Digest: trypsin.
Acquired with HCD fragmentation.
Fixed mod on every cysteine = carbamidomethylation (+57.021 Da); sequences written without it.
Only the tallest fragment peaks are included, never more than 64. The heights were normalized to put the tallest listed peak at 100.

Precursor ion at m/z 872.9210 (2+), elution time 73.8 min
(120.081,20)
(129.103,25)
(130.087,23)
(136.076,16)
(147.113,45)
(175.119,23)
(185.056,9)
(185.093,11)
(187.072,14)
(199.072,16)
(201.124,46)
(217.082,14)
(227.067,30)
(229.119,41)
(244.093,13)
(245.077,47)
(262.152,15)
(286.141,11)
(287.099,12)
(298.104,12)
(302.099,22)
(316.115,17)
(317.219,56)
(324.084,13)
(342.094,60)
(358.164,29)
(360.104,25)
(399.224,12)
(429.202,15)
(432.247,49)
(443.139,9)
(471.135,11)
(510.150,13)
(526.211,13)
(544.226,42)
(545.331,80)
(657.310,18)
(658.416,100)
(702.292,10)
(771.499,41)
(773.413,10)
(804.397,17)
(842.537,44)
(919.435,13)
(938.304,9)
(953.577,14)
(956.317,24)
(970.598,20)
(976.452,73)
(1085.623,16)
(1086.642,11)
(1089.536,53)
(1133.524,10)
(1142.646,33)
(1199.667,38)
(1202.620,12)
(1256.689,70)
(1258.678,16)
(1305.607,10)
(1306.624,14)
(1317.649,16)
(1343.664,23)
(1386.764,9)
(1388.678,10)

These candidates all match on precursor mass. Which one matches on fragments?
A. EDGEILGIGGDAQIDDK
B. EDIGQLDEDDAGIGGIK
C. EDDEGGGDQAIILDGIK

C; EDDEGGGDQAIILDGIK.

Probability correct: 0.90
Explained peaks: 129.103 is y1-H2O, 130.087 is y1-NH3, 147.113 is y1, 187.072 is int. EG, 201.124 is int. LD-CO, 217.082 is a2, 227.067 is b2-H2O, 229.119 is int. LD, 244.093 is int. DQ, 245.077 is b2, 286.141 is int. LDG, 287.099 is int. GGGD, 302.099 is int. DEG, 317.219 is y3, 342.094 is b3-H2O, 360.104 is b3, 399.224 is int. ILDG, 432.247 is y4, 471.135 is b4-H2O, 545.331 is y5, 658.416 is y6, 771.499 is y7, 842.537 is y8, 953.577 is y9-NH3, 956.317 is b10-H2O, 970.598 is y9, 1085.623 is y10, 1142.646 is y11, 1199.667 is y12, 1256.689 is y13